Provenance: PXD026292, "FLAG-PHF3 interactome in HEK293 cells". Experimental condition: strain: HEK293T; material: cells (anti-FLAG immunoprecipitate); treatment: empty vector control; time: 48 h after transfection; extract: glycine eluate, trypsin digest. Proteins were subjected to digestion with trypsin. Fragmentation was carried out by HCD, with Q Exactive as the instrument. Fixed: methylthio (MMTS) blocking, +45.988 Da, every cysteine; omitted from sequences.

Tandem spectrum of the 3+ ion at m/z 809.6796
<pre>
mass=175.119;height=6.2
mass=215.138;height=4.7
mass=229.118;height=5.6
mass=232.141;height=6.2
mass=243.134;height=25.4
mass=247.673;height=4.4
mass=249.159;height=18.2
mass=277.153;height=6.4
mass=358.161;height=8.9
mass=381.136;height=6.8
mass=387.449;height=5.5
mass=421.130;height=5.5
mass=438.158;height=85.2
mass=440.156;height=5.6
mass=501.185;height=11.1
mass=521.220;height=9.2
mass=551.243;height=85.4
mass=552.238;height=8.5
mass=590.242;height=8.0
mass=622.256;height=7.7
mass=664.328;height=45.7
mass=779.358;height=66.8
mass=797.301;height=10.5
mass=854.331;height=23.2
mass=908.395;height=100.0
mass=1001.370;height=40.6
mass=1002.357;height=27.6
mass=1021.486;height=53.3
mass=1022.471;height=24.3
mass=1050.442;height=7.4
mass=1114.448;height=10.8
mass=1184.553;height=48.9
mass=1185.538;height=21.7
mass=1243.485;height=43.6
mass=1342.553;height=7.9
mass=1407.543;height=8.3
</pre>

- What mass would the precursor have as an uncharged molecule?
  2426.017 Da, found by subtracting 1.00728 from the m/z and multiplying the difference by 3.

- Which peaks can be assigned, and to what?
  y1 +R = 175.119, y2 +G = 232.141, y3 +C = 381.136, y4 +G = 438.158, y5 +I = 551.243, y6 +I = 664.328, y7 +D = 779.358, y8 +E = 908.395, y9 +L = 1021.486, y10 +Y = 1184.553, b7 = 797.301, b8 +G = 854.331, b9 +M[Oxidation] = 1001.370, b9++ = 501.185, b10 +L = 1114.448, b11 +E = 1243.485, b11++ = 622.256, y4-NH3 = 421.130, b10-CH4SO = 1050.442, b12-CH4SO = 1342.553, LE-CO internal = 215.138, DI internal = 229.118, LE internal = 243.134, YL-CO internal = 249.159, YL internal = 277.153, LED internal = 358.161

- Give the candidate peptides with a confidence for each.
  GQTEHDEGM[Oxidation]LEYLEDIIGCGR - confident

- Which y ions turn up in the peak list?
  y1, y2, y3, y4, y5, y6, y7, y8, y9 and y10.

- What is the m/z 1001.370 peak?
  For m/z 1001.370, the assignment is b9: the first 9 residues (GQTEHDEGM), charge 1+.

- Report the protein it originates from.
  Structural maintenance of chromosomes protein 4 (SMC4, Q9NTJ3), residues 242 to 262.

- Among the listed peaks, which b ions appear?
  b7, b8, b9, b10 and b11.